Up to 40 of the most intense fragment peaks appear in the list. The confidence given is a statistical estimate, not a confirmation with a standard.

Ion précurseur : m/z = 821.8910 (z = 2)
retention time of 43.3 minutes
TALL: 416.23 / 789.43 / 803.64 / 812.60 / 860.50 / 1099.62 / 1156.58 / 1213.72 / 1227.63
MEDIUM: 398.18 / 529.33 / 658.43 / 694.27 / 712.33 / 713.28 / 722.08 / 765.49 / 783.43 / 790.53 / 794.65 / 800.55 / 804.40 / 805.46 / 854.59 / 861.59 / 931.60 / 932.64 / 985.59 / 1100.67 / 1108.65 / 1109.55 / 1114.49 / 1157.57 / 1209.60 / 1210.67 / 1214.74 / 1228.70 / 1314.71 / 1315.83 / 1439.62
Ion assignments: 416.23 = y4 | 529.33 = y5 +L | 658.43 = y6 +E | 789.43 = y7 +M | 860.50 = y8 +A | 931.60 = y9 +A | 1099.62 = y11 +PA | 1156.58 = y12 +G | 1213.72 = y13 +G | 1314.71 = y14 +T | 722.08 = y15^2+ +Q | 712.33 = b8 | 783.43 = b9 +A | 854.59 = b10 +A | 985.59 = b11 +M | 1114.49 = b12 +E | 1227.63 = b13 +L | 1439.62 = b15 +PN(+0.98) | 398.18 = y4-H2O | 765.49 = b9-H2O | 1209.60 = b13-H2O | 812.60 = precursor-H2O^2+ | 790.53 = y7 isotope | 861.59 = y8 isotope | 932.64 = y9 isotope | 1100.67 = y11 isotope | 1157.57 = y12 isotope | 1210.67 = b13-H2O isotope | 1214.74 = y13 isotope | 1228.70 = b13 isotope | 1315.83 = y14 isotope
Rank 1: AEQTGGPAAAMELPN(+0.98)GK (firm, 98%)
Modifications: deamidation on N15; Formula: C68H111N19O26S; Error: +0.4 ppm; Intensity explained: 82%; From protein: Uncharacterized protein, UPF0371 family (SAMN02745229_00002, A0A1M5PIV7); Residues: 352-368; Order not shown by the fragments: A1-E2, P7-A8, P14-N15, G16-K17

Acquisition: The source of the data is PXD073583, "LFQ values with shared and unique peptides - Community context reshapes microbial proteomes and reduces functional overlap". Sample conditions: medium: YCFA medium. Proteins were subjected to digestion with trypsin. Note that fragmentation was by CID. Fragments were measured at unit resolution, so match them within 0.5 m/z.